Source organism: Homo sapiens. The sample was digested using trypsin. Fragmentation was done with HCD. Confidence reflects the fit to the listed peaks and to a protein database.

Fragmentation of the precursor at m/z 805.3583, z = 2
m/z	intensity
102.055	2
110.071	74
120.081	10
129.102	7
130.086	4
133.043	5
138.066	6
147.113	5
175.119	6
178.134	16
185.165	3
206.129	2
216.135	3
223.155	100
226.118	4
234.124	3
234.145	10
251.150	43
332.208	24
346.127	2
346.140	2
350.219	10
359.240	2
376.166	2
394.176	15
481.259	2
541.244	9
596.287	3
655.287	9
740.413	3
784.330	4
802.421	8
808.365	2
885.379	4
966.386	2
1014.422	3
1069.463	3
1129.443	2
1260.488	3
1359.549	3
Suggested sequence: HIVMDETENFC[+57.0215]SK
Probability correct: 0.99
Mods: carbamidomethylation on C11 | Theoretical neutral mass: 1608.6912 Da | Mass error: +6.7 ppm | Intensity explained: 86% | Bonds covered: 11 of 12 | Source protein: Protein SLFN14 (SLFN14, P0C7P3) | Observed mass: 1608.702 Da | Order not shown by the fragments: H1-I2
Peak assignments:
a2	223.155
immonium H	110.071
b2	251.150
b3-18	332.208
y3	394.176
b3	350.219
y2	234.145
immonium F	120.081
y5	655.287
y4	541.244
y1-18	129.102
y1	147.113
immonium C(cam)	133.043
y6	784.330
y7	885.379
y1-17	130.086
b5	596.287
b9	1069.463
y10	1260.488
y11	1359.549
y8	1014.422
y2-18	216.135
y9	1129.443
b7-18	808.365
immonium E	102.055
internal-DET	346.127
y3-18	376.166
b4	481.259